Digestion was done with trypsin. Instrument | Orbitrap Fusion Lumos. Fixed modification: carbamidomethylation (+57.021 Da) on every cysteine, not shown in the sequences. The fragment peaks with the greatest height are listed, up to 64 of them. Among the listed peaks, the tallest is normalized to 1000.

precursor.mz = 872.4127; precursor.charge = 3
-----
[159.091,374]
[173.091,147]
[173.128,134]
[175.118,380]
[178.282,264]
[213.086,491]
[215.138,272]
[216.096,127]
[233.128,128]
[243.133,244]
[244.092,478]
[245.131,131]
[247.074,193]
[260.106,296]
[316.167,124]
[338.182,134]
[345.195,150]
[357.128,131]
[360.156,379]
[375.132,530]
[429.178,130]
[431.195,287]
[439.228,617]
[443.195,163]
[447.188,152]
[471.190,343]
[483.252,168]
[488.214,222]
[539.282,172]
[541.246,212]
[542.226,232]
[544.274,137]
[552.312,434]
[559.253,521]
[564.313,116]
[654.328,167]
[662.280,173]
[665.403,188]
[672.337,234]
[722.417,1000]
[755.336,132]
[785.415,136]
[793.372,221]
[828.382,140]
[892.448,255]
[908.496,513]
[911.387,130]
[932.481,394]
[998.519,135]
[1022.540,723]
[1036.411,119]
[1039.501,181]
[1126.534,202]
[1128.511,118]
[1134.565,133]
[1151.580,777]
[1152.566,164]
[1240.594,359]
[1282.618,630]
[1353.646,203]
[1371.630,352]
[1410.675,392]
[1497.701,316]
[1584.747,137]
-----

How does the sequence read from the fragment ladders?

From precursor m/z 872.4127 and charge 3+, the neutral mass comes to 2614.216 Da.

The y ladder begins at 19.018 (water plus a proton) and is read from the C-terminus:
y1 175.118: +156.100 = R
y2 338.182: +163.064 = Y
y3 439.228: +101.046 = T
y4 552.312: +113.084 = L/I
y5 665.403: +113.091 = L/I
y6 722.417: +57.014 = G
y7 908.496: +186.079 = W
y8 1022.540: +114.044 = N
y9 1151.580: +129.040 = E
y10 1282.618: +131.038 = M
y11 1353.646: +71.028 = A
y12 1410.675: +57.029 = G
y13 1497.701: +87.026 = S
y14 1584.747: +87.046 = S
The whole peptide (MH+) lies 1030.48 above the last y ion, matching unidentified residues

The b series goes from the N-terminus, and its starting value is a proton (1.007):
b2 244.092: +243.085 = a gap (could be D + Q, or E + N, or G + W, in either order)
b3 375.132: +131.040 = M
b4 488.214: +113.082 = L/I
b5 559.253: +71.039 = A
b6 672.337: +113.084 = L/I

Between the cleavages of b 672.337 and y 1584.747, by the precursor mass: 359.15 = unidentified residues

So far the sequence reads {243.085}MLAL{359.15}SSGAMENWGLLTYR, with masses in place of the unread parts. Mass does not tell L from I, so L stands for either.

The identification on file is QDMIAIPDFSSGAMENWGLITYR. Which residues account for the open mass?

243.085: QD, 243.086 by calculation
359.15: PDF, 359.148 by calculation
The whole peptide comes to 2614.220 Da, against 2614.216 measured.

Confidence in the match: confident
Interpreted peaks:
mz,ion
175.118,y1 +R
338.182,y2 +Y
439.228,y3 +T
552.312,y4 +I
665.403,y5 +L
722.417,y6 +G
908.496,y7 +W
1022.540,y8 +N
1151.580,y9 +E
1282.618,y10 +M
1353.646,y11 +A
1410.675,y12 +G
1497.701,y13 +S
1584.747,y14 +S
244.092,b2 +QD
375.132,b3 +M
488.214,b4 +I
559.253,b5 +A
672.337,b6 +I
1134.565,y9-NH3
471.190,b4-NH3
541.246,b5-H2O
542.226,b5-NH3
654.328,b6-H2O
216.096,a2
213.086,internal PD
215.138,internal IT
245.131,internal MI
247.074,internal DM
260.106,internal GAM
316.167,internal MIA
360.156,internal DMI
431.195,internal DMIA
447.188,internal PDFS
159.091,imm. W